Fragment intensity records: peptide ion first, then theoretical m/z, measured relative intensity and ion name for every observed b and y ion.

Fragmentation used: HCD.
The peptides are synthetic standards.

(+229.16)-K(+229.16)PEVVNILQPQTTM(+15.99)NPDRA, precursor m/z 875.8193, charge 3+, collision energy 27
- 246.156(50) <y(2)>
- 407.265(40) <b(3)^2>
- 456.800(50) <b(4)^2>
- 458.236(50) <y(4)>
- 506.334(100) <b(5)^2>
- 563.355(400) <b(6)^2>
- 572.279(20) <y(5)>
- 573.764(300) <y(10)^2>
- 587.428(60) <b(1)>
- 619.897(639) <b(7)^2>
- 637.793(20) <y(11)^2>
- 676.439(629) <b(8)^2>
- 719.314(10) <y(6)>
- 740.469(999) <b(9)^2>
- 820.362(30) <y(7)>
- 853.024(20) <b(11)^2>
- 857.433(10) <y(15)^2>
- 921.409(50) <y(8)>
- 1011.660(20) <b(5)>
- 1049.468(20) <y(9)>
- 1084.611(20) <b(15)^2>
- 1125.703(40) <b(6)>
- 1146.521(519) <y(10)>
- 1238.787(60) <b(7)>
- 1274.579(110) <y(11)>
- 1351.871(60) <b(8)>
- 1387.663(50) <y(12)>
- 1479.930(60) <b(9)>

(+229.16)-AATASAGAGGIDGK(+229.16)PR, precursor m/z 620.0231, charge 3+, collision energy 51
- 175.119(490) <y(1)>
- 272.172(569) <y(2)>
- 301.207(999) <b(1)>
- 343.729(470) <y(4)^2>
- 372.244(879) <b(2)>
- 473.292(979) <b(3)>
- 544.329(859) <b(4)>
- 578.835(20) <y(10)^2>
- 631.361(749) <b(5)>
- 686.451(709) <y(4)>
- 702.398(220) <b(6)>
- 759.420(390) <b(7)>
- 801.478(90) <y(5)>
- 830.457(60) <b(8)>
- 887.478(50) <b(9)>
- 944.500(60) <b(10)>
- 971.584(60) <y(7)>
- 1028.605(110) <y(8)>
- 1156.664(80) <y(10)>
- 1227.701(30) <y(11)>
- 1314.733(30) <y(12)>
- 1385.770(20) <y(13)>

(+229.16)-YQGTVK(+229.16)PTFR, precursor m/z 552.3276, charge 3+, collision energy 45
- 175.119(999) <y(1)>
- 322.187(130) <y(2)>
- 393.234(410) <b(1)>
- 423.235(40) <y(3)>
- 439.276(40) <y(5)^2>
- 488.811(20) <y(6)^2>
- 520.288(549) <y(4)>
- 521.292(410) <b(2)>
- 539.335(40) <y(7)^2>
- 567.845(60) <y(8)^2>
- 568.347(330) <b(6)^2>
- 578.314(240) <b(3)>
- 631.875(90) <y(9)^2>
- 667.398(20) <b(8)^2>
- 679.361(490) <b(4)>
- 740.932(60) <b(9)^2>
- 778.430(230) <b(5)>
- 877.546(70) <y(5)>
- 976.614(70) <y(6)>
- 1077.662(30) <y(7)>
- 1134.683(130) <y(8)>
- 1135.688(100) <b(6)>
- 1262.742(50) <y(9)>

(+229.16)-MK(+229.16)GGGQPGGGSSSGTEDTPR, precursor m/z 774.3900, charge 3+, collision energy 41
- 175.119(380) <y(1)>
- 272.172(410) <y(2)>
- 359.738(60) <b(2)^2>
- 361.211(180) <b(1)>
- 373.219(999) <y(3)>
- 388.249(60) <b(3)^2>
- 416.759(80) <b(4)^2>
- 445.270(270) <b(5)^2>
- 488.246(180) <y(4)>
- 509.299(959) <b(6)^2>
- 586.337(170) <b(8)^2>
- 614.847(160) <b(9)^2>
- 643.358(170) <b(10)^2>
- 652.789(100) <y(14)^2>
- 686.874(150) <b(11)^2>
- 718.337(60) <y(6)>
- 718.469(100) <b(2)>
- 730.390(60) <b(12)^2>
- 773.906(50) <b(13)^2>
- 775.358(140) <y(7)>
- 802.417(80) <b(14)^2>
- 832.512(130) <b(4)>
- 889.533(170) <b(5)>
- 949.422(140) <y(9)>
- 1017.592(330) <b(6)>
- 1036.454(100) <y(10)>
- 1074.026(60) <b(19)^2>
- 1150.497(140) <y(12)>
- 1207.519(210) <y(13)>
- 1304.571(270) <y(14)>